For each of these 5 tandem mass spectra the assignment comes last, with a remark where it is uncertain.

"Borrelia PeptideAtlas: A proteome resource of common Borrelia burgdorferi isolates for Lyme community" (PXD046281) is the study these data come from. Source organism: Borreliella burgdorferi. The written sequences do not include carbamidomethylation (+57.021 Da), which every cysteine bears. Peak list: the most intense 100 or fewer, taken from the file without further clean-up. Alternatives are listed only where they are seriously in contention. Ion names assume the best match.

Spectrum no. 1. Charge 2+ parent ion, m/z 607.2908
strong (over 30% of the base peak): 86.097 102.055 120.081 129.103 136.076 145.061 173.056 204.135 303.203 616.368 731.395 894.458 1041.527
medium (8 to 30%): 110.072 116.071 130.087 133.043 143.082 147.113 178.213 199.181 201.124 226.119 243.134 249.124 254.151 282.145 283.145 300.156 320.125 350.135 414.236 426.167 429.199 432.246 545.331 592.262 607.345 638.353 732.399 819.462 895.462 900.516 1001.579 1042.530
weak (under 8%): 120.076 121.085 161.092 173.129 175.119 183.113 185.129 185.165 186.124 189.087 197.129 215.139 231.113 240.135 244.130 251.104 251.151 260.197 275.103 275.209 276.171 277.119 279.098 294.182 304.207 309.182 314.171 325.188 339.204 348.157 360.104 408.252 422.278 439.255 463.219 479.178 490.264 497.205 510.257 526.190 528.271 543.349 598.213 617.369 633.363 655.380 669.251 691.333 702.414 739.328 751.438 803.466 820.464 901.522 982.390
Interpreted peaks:
mz,ion
147.113,y1 +K
204.135,y2 +G
303.203,y3 +V
432.246,y4 +E
545.331,y5 +L
616.368,y6 +A
731.395,y7 +D
894.458,y8 +Y
1041.527,y9 +F
129.103,y1-H2O
130.087,y1-NH3
186.124,y2-H2O
414.236,y4-H2O
300.156,DAL internal
314.171,ALE internal
350.135,YDA internal
426.167,FYD internal
429.199,DALE internal
463.219,YDAL internal
497.205,FYDA internal
86.097,L/I immonium
102.055,E immonium
120.081,F immonium
136.076,Y immonium
121.085,F immonium isotope
304.207,y3 isotope
617.369,y6 isotope
732.399,y7 isotope
895.462,y8 isotope
1042.530,y9 isotope
Sequences that fit:
* (ac)-EFYDALEVGK isolated at M+1, probability 90%
Intensity explained: 54%

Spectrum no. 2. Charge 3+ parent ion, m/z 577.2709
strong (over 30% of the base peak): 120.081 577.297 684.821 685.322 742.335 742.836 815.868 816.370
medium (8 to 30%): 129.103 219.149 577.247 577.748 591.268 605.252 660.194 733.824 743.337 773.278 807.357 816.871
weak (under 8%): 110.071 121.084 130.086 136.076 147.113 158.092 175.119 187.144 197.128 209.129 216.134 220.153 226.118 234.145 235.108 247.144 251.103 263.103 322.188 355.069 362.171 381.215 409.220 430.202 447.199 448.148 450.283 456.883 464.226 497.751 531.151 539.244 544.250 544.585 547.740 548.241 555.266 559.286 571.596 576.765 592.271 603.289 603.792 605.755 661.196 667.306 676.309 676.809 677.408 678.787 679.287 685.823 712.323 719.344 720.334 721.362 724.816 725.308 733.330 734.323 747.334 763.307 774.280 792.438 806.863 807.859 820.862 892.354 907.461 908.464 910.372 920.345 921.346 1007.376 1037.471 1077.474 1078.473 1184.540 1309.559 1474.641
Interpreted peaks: -
Sequences that fit: unassigned

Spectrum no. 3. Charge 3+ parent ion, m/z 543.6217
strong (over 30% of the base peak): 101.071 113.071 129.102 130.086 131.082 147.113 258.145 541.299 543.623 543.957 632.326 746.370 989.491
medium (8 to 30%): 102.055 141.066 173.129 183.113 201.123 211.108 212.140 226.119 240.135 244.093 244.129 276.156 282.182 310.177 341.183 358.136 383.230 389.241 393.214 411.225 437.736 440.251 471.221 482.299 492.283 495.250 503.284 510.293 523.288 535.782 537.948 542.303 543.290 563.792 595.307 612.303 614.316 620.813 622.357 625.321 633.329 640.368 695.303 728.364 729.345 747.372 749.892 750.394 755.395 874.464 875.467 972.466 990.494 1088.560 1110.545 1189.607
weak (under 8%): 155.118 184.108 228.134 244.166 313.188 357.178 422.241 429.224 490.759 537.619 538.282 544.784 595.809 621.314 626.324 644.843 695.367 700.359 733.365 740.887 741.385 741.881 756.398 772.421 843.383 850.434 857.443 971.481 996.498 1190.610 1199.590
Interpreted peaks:
mz,ion
147.113,y1 +K
131.082,y2++ +N
874.464,y7
437.736,y7++
989.491,y8 +D
495.250,y8++
640.368,b5
755.395,b6 +D
620.813,b10++
129.102,y1-H2O
130.086,y1-NH3
244.129,y2-NH3
857.443,y7-NH3
429.224,y7-NH3++
971.481,y8-H2O
972.466,y8-NH3
1199.590,y10-H2O
622.357,b5-H2O
733.365,b12-NH3++
537.619,prec-H2O+++
537.948,prec-NH3+++
543.623,prec+++
357.178,EIN internal
101.071,Q immonium
102.055,E immonium
538.282,prec-NH3+++ isotope
543.957,prec+++ isotope
621.314,b10++ isotope
756.398,b6 isotope
875.467,y7 isotope
990.494,y8 isotope
Sequences that fit:
* (ac)-LQKLN(deam)DEINEKNK, probability 95%
Intensity explained: 40%

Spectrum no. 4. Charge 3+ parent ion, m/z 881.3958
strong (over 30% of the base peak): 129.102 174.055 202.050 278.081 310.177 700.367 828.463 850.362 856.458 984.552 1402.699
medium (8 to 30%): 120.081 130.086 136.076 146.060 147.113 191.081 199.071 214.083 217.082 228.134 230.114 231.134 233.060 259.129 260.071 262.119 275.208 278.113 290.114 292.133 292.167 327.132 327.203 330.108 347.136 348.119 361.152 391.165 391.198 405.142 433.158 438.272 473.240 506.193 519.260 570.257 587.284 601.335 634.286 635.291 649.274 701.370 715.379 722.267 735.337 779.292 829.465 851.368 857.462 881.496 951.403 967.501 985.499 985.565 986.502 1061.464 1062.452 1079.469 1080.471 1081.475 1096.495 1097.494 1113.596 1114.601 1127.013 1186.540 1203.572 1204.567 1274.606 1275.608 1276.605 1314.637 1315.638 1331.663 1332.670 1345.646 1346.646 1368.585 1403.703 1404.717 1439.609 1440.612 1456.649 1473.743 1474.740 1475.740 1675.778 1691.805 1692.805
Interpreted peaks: -
Sequences that fit: not identified

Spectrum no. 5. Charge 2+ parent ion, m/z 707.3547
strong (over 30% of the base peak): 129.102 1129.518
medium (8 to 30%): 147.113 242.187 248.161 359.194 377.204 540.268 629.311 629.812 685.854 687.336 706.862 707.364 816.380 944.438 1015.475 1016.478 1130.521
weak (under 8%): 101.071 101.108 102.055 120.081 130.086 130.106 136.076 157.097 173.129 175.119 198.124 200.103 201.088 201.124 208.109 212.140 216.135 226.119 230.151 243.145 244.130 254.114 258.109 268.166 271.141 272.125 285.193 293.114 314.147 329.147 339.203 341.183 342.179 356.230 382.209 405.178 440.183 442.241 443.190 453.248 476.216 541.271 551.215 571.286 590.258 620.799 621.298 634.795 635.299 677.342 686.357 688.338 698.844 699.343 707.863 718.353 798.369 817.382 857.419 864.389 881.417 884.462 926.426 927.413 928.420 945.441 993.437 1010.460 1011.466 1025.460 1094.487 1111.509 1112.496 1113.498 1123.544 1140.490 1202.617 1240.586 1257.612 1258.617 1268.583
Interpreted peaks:
mz,ion
147.113,y1 +K
248.161,y2 +T
377.204,y3 +E
540.268,y4 +Y
687.336,y5 +F
816.380,y6 +E
944.438,y7 +Q
1015.475,y8 +A
1129.518,y9 +N
1257.612,y10 +K
629.311,y10++
129.102,y1-H2O
130.086,y1-NH3
230.151,y2-H2O
359.194,y3-H2O
798.369,y6-H2O
926.426,y7-H2O
927.413,y7-NH3
1111.509,y9-H2O
1112.496,y9-NH3
1240.586,y10-NH3
620.799,y10-NH3++
706.862,prec++
200.103,AQ internal
243.145,KN internal
258.109,QE internal
293.114,YE internal
314.147,NAQ internal
329.147,AQE internal
405.178,QEF internal
440.183,EFY internal
442.241,KNAQ internal
443.190,NAQE internal
476.216,AQEF internal
101.071,Q immonium
101.108,K immonium
102.055,E immonium
120.081,F immonium
136.076,Y immonium
130.106,y1-H2O isotope
541.271,y4 isotope
621.298,y10-NH3++ isotope
629.812,y10++ isotope
688.338,y5 isotope
707.364,prec++ isotope
707.863,prec++ 2nd isotope
817.382,y6 isotope
928.420,y7-NH3 isotope
945.441,y7 isotope
1016.478,y8 isotope
1113.498,y9-NH3 isotope
1130.521,y9 isotope
1258.617,y10 isotope
Sequences that fit:
* (ac)-IKNAQEFYETK isolated at M+1, probability 90%
Intensity explained: 78%